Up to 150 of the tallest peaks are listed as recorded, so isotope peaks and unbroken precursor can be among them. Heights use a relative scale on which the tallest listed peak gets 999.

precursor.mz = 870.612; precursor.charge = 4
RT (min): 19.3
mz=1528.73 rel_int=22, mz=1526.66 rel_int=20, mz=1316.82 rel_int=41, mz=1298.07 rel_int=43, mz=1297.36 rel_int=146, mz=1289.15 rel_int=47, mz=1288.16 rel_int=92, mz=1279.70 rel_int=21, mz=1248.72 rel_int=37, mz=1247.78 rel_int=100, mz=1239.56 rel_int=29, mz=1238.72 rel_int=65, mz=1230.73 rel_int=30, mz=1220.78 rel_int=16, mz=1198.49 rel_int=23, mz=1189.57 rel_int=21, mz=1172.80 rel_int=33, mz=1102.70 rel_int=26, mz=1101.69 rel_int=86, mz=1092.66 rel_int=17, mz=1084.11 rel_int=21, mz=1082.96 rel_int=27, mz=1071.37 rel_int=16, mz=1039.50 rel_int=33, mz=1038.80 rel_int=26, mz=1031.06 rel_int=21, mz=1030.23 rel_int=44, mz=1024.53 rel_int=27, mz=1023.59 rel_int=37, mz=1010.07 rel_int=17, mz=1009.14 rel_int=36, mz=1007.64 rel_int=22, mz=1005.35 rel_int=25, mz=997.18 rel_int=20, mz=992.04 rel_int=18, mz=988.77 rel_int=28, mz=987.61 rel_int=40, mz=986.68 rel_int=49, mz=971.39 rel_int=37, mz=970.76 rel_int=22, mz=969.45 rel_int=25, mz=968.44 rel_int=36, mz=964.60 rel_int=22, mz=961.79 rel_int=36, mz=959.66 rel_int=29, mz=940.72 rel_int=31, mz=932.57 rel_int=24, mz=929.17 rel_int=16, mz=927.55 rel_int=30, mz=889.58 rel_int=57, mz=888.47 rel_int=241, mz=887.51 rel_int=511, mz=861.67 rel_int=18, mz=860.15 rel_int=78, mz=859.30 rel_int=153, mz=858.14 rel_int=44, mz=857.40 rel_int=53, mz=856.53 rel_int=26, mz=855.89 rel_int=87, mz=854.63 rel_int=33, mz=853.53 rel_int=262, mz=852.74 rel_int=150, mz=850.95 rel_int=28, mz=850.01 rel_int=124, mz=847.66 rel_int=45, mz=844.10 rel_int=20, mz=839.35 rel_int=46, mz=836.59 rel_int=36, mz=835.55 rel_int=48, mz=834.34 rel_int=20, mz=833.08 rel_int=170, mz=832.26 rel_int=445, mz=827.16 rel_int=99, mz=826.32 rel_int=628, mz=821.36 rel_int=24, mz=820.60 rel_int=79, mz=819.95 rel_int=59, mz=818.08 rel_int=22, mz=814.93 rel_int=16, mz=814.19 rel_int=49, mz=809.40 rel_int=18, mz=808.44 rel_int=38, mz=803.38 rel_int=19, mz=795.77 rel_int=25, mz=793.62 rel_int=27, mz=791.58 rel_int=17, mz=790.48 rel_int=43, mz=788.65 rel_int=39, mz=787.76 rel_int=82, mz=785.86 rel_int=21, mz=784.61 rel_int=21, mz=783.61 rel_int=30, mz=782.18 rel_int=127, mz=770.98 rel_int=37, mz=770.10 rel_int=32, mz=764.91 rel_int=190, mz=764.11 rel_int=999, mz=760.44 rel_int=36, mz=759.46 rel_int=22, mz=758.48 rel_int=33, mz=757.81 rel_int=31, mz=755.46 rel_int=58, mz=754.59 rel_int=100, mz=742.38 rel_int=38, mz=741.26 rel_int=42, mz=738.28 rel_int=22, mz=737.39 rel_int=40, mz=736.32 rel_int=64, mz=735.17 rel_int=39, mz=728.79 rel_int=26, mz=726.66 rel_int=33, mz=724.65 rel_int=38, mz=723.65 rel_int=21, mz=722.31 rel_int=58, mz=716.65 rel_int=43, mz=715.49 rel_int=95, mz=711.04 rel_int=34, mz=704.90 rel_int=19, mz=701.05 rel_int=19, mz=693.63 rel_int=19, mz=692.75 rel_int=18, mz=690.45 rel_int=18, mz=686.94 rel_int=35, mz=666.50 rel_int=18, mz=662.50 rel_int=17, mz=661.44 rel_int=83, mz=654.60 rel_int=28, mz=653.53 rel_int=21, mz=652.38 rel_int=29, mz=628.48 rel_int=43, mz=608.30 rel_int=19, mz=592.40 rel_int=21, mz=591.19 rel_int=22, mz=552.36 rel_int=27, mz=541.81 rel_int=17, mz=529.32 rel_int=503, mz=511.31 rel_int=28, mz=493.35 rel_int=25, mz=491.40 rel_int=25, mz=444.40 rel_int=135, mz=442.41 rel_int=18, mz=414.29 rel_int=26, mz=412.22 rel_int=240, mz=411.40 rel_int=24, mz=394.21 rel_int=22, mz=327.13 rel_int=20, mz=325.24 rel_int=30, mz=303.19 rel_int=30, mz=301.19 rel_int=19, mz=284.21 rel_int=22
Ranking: {"ESTHDNHSDSSTHEEMDHSGSADVPEGLQESK": 0.99}
Theoretical neutral mass: 3478.4087 Da
Share of listed intensity explained: 21%
Protein match: Uncharacterized protein YdhK (ydhK, O05503)
Position in protein: 47-78
Protein's organism: Bacillus subtilis
Neutral mass: 3478.419 Da
Annotation:
m/z 491.40: y4
m/z 661.44: y6
m/z 790.48: y7
m/z 887.51: y8
m/z 444.40: y8(2+)
m/z 986.68: y9
m/z 1101.69: y10
m/z 1316.82: y13
m/z 1247.78: b23(2+)
m/z 832.26: b23(3+)
m/z 1297.36: b24(2+)
m/z 1288.16: b24-H2O(2+)
m/z 662.50: y6 isotope
m/z 791.58: y7 isotope
m/z 888.47: y8 isotope
m/z 1102.70: y10 isotope

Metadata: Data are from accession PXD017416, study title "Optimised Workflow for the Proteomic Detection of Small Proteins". This one is from Bacillus subtilis subsp. subtilis str. 168. Conditions of this sample: strain: 168 trp+; material: cells (intracellular proteins); extract: Lys-C digest; method: LTQ Orbitrap Elite, CID. Precursor fragmentation: CID. Low-resolution MS/MS; allow 0.5 m/z on fragment masses.